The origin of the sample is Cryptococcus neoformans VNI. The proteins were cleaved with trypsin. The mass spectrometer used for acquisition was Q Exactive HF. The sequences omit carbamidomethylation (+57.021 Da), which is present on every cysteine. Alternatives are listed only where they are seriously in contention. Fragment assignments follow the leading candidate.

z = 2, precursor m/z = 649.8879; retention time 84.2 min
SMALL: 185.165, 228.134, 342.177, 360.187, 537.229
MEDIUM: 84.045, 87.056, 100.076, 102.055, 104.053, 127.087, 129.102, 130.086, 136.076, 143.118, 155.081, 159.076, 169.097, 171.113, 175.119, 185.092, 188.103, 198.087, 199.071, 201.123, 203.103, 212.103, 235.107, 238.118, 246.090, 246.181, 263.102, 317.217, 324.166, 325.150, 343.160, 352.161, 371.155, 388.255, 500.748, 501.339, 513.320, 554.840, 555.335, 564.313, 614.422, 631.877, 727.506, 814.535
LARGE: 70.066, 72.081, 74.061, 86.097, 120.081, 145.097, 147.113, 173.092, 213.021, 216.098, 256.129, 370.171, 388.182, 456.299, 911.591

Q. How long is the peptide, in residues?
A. The peptide has 13 residues.

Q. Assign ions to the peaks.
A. 147.113 [y1 +K]; 246.181 [y2 +V]; 317.217 [y3 +A]; 388.255 [y4 +A]; 501.339 [y5 +L]; 614.422 [y6 +I]; 727.506 [y7 +L]; 814.535 [y8 +S]; 911.591 [y9 +P]; 456.299 [y9++]; 513.320 [y10++ +N]; 173.092 [b2 +AT]; 388.182 [b4 +TN]; 129.102 [y1-H2O]; 130.086 [y1-NH3]; 554.840 [y11-H2O++]; 555.335 [y11-NH3++]; 155.081 [b2-H2O]; 256.129 [b3-H2O]; 370.171 [b4-H2O]; 371.155 [b4-NH3]; 145.097 [a2]; 360.187 [a4]; 143.118 [internal-AV-CO]; 171.113 [internal-AV]; 185.092 [internal-PS]; 188.103 [internal-TN-CO]; 198.087 [internal-TN-H2O]; 201.123 [internal-SL]; 203.103 [internal-TT]; 212.103 [internal-NP]; 216.098 [internal-TN]; 70.066 [Imm-P]; 72.081 [Imm-V]; 74.061 [Imm-T]; 86.097 [Imm-L/I]; 87.056 [Imm-N]

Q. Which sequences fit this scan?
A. ATTNPSLILAAVK, 0.99